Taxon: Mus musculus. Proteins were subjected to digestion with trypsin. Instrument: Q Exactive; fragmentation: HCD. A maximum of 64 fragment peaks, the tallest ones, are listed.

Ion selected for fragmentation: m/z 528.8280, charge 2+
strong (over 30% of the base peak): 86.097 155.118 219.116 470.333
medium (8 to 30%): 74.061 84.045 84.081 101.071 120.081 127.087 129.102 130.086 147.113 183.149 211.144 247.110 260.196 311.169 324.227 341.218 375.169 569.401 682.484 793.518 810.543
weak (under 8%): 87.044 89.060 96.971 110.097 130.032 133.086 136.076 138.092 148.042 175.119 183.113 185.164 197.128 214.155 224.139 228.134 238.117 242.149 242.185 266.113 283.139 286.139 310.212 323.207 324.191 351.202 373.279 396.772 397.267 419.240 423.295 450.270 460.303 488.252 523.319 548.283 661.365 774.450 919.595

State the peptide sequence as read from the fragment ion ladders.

Taking the precursor at m/z 528.8280 with its charge of 2+, we get a neutral mass of 1055.641 Da.

In the y series, reading runs from the C-terminus and begins at water plus a proton (19.018):
y1 147.113: +128.095 = K
y2 260.196: +113.083 = L/I
y3 373.279: +113.083 = L/I
y4 470.333: +97.054 = P
y5 569.401: +99.068 = V
y6 682.484: +113.083 = L/I
y7 810.543: +128.059 = Q
Delta mass, final y ion to intact peptide (MH+): 246.11 = possibly M(+15.99) + V

b fragments, read from the N-terminus, starting with one proton (1.007):
b2 247.110: +246.103 = possibly M(+15.99) + V
b3 375.169: +128.059 = Q
b4 488.252: +113.083 = L/I

These singly charged ions give only part of the sequence: {246.103}QLVPLLK. I and L are not distinguished.

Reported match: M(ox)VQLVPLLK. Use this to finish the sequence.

246.103: M(ox)V, 246.104 by calculation
Calculated mass 1055.641 Da; observed 1055.641 Da.

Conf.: 99%
Fragment matches: 84.045 [imm. Q-17]; 84.081 [imm. K-17]; 86.097 [imm. L/I]; 101.071 [imm. Q]; 129.102 [y1-18]; 130.086 [y1-17]; 147.113 [y1]; 183.113 [b2-64]; 183.149 [int PL-28]; 197.128 [int VP]; 211.144 [int PL]; 214.155 [int QL-28]; 219.116 [a2]; 228.134 [int VQ]; 242.149 [int QL]; 242.185 [y2-18]; 247.110 [b2]; 260.196 [y2]; 310.212 [int LVP]; 311.169 [b3-64]; 324.227 [int PLL]; 341.218 [int VQL]; 373.279 [y3]; 375.169 [b3]; 423.295 [int LVPL]; 470.333 [y4]; 488.252 [b4]; 523.319 [b5-64]; 569.401 [y5]; 682.484 [y6]; 793.518 [y7-17]; 810.543 [y7]